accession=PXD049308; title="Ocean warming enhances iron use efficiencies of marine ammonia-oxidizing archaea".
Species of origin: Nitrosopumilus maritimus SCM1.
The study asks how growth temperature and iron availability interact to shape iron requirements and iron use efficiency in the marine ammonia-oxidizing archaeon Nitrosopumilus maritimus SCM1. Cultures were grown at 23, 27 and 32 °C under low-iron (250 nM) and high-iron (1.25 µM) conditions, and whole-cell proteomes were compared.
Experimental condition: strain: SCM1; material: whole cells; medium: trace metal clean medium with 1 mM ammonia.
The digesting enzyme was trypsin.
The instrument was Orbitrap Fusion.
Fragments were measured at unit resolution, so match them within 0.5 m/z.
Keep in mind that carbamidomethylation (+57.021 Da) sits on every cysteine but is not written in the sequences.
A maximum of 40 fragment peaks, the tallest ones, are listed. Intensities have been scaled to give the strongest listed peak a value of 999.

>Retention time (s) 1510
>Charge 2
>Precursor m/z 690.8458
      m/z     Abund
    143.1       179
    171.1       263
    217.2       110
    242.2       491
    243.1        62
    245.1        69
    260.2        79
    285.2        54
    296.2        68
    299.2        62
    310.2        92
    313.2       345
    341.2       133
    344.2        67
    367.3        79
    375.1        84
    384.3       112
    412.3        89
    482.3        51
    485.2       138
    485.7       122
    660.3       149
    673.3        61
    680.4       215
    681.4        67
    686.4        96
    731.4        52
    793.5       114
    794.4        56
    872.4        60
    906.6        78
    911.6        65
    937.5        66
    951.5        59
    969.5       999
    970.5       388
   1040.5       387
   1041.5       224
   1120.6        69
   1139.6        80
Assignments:
310.2,y2
482.3,y4
686.4,y6
872.4,y8
969.5,y9
485.2,y9 2+
1040.5,y10
1139.6,y11
171.1,b2
242.2,b3
341.2,b4
412.3,b5
951.5,y9-H2O
143.1,a2
313.2,a4
384.3,a5
970.5,y9 M+1
1041.5,y10 M+1
Best hit: GLAVAPGEGFGDYK (confidence 99%)
PTMs: none | Intensity explained: 69% | Bonds covered: 8 of 13 | From protein: Aminotransferase (Nmar_0546, A9A229) | Location: 414-427 | Organism: Nitrosopumilus maritimus | Neutral mass: 1379.677 Da